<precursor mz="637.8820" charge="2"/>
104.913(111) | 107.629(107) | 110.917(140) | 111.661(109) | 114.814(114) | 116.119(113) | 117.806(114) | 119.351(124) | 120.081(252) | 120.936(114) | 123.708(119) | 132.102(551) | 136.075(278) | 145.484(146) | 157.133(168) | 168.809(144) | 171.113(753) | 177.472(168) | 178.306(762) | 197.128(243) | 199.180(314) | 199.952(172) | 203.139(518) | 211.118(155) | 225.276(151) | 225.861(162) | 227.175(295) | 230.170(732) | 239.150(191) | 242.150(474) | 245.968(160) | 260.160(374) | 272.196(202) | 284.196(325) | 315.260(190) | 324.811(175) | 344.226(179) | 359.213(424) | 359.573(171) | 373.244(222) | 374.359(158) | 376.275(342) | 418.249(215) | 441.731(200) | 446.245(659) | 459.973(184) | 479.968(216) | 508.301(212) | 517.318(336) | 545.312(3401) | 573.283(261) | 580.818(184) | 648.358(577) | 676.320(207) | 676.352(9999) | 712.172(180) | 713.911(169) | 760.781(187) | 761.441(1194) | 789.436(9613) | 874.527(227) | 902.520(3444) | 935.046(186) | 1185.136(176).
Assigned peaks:
  132.102 y1
  203.139 y2
  260.160 y3
  373.244 y4
  359.213 b1
  446.245 b2
  545.312 b3
  676.352 b4
  789.436 b5
  902.520 b6
  242.150 y3-H2O
  418.249 a2
  517.318 a3
  648.358 a4
  761.441 a5
  874.527 a6
  171.113 int IG
  199.180 int II-CO
  227.175 int II
  284.196 int IIG
  230.170 whole tag
Candidates, best first:
- (+229.16)-ESVMIIIGAL: 0.99
PTMs: a TMT 6/10/11-plex tag on the N-terminus; Formula: C55[13C]4H104N11[15N]O16S; Monoisotopic mass: 1273.7519 Da; Mass error: -1.9 ppm; Intensity explained: 81%; Bonds covered: 9 of 9; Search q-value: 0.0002; Protein: Microsomal triglyceride transfer protein large subunit (Mttp, O08601); Taxon: Mus musculus; Neutral mass: 1273.749 Da; Peptide ends: one end was not made by the enzyme; Order not shown by the fragments: none

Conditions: The sample was taken from Mus musculus. Gnotobiotic mice were colonized with a bacterial consortium, a fungal consortium, both, or kept germ-free to study how gut fungi change the host proteome. Jejunal tissue was analysed with TMT 6-plex labelling, with several samples mixed in each run. Recorded for this sample: material: jejunal tissue. The proteins underwent trypsin digestion. How were the spectra acquired? On Orbitrap Fusion Lumos, using HCD.